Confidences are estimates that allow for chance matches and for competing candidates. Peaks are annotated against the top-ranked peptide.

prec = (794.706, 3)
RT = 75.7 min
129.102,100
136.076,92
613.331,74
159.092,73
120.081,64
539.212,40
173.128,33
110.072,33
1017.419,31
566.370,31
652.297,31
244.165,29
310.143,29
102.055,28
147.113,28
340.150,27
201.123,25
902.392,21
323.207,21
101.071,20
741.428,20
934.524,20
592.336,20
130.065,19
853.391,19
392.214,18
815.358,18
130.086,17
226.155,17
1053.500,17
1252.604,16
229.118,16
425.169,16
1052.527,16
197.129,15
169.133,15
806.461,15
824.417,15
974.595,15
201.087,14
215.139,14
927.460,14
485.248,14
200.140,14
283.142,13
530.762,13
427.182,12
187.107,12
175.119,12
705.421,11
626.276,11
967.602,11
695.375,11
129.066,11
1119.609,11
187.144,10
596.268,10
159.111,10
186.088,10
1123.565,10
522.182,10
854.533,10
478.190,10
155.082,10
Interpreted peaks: 147.113 = y1 +K, 310.143 = y2 +M[Dioxidation], 425.169 = y3 +D, 539.212 = y4 +N, 652.297 = y5 +I, 815.358 = y6 +Y, 902.392 = y7 +S, 1017.419 = y8 +D, 200.140 = b2 +KA, 695.375 = b7, 824.417 = b8 +E, 1052.527 = b10 +LD, 1123.565 = b11 +A, 1252.604 = b12 +E, 129.102 = y1-H2O, 130.086 = y1-NH3, 522.182 = y4-NH3, 102.055 = Imm-E, 136.076 = Imm-Y
Possible sequences:
- KAPPTAEELDAELDSYINDM[Dioxidation]K (0.90)
Modified residues: dioxidation on M20 | Elemental formula: C101H160N24O40S | Backbone bonds with an ion: 14 of 20 | Source protein: LD24793p (Ref1, Q9V3E7) | Location: 245-265 | Organism: Drosophila melanogaster | Residues the ladder does not order: K1-A2, P3-E7, L9-D10

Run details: Taxonomy: Drosophila melanogaster. Digested with trypsin. MS2 spectra: HCD, acquired on Q Exactive.